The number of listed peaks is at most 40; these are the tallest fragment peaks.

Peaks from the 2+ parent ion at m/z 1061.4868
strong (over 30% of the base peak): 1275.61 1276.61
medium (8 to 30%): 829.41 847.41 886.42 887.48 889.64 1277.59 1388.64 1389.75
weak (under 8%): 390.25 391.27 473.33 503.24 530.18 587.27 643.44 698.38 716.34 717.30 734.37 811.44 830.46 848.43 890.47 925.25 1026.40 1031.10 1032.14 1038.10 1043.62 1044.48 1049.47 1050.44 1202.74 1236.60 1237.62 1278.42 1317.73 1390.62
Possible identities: {"EGSAPYEIPEYPIEENER": "90%"}
Chemical formula: C93H136N22O35 | Precursor mass error: +2.5 ppm | Intensity explained: 78% | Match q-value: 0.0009 | Neutral mass: 2120.959 Da | Order taken from the database: E1-A4, P5-E7, P9-E10, P12-R18
Assigned peaks:
- y10, 1275.61
- y10 isotope, 1276.61
- b8-H2O, 829.41
- y14++, 889.64
- y7, 886.42
- b8, 847.41
- y11 isotope, 1389.75
- y11, 1388.64
- y7 isotope, 887.48
- y8, 1049.47
- b7-H2O, 716.34
- b8 isotope, 848.43
- b8-H2O isotope, 830.46
- b11, 1236.60
- b6-H2O, 587.27
- y8 isotope, 1050.44
- y4-NH3, 530.18
- b7, 734.37

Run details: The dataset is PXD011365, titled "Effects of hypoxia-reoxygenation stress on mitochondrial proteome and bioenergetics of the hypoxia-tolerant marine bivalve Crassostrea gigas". The sample material stems from Magallana gigas. Sample details: material: gill mitochondria; extract: phosphoprotein-enriched mitochondrial proteins. Proteolysis: trypsin. Fragmentation technique: CID. MS2 resolution: low (0.5 m/z tolerance).